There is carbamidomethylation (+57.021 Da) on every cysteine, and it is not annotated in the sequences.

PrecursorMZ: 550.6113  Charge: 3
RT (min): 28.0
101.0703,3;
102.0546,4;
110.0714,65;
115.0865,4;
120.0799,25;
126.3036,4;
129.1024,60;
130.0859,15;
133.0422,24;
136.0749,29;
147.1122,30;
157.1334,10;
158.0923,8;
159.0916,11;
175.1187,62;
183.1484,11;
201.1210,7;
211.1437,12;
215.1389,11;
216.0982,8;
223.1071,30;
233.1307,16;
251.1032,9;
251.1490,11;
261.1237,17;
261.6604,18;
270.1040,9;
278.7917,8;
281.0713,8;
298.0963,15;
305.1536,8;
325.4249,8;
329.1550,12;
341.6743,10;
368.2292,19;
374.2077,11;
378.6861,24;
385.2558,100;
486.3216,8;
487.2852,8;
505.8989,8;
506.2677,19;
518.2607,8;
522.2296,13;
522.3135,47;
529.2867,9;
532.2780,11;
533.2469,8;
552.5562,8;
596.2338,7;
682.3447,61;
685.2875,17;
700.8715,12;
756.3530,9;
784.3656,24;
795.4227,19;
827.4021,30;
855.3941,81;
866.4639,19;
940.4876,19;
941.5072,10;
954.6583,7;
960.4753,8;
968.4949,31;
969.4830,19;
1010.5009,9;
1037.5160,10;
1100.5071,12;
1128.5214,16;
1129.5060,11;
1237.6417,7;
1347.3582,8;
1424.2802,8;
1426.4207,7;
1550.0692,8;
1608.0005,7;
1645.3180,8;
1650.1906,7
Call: SYDRYVAICHPLR
Confidence: high, 99%
Modified residues: only the fixed ones
Formula: C73H112N22O20S
Cleavages seen: 9 of 12
Ion assignments: y3 at 385.26; b7 at 855.39; immonium H at 110.07; y1 at 175.12; y5 at 682.34; y4 at 522.31; b8 at 968.49; a7 at 827.40; a2 at 223.11; immonium Y at 136.07; immonium C(cam) at 133.04; b6 at 784.37; y7 at 866.46; y6 at 795.42; a8 at 940.49; y3-NH3 at 368.23; y4^2+ at 261.66; b5 at 685.29; b9 at 1128.52; int. CH at 298.10; b4 at 522.23; int. PL at 211.14; int. PL-CO at 183.15; y5^2+ at 341.67; int. CH-CO at 270.10; b2 at 251.10; y1-NH3 at 158.09

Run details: Recorded for this sample: run type: standard. Fragmentation was done with HCD. Origin: chemical peptide synthesis.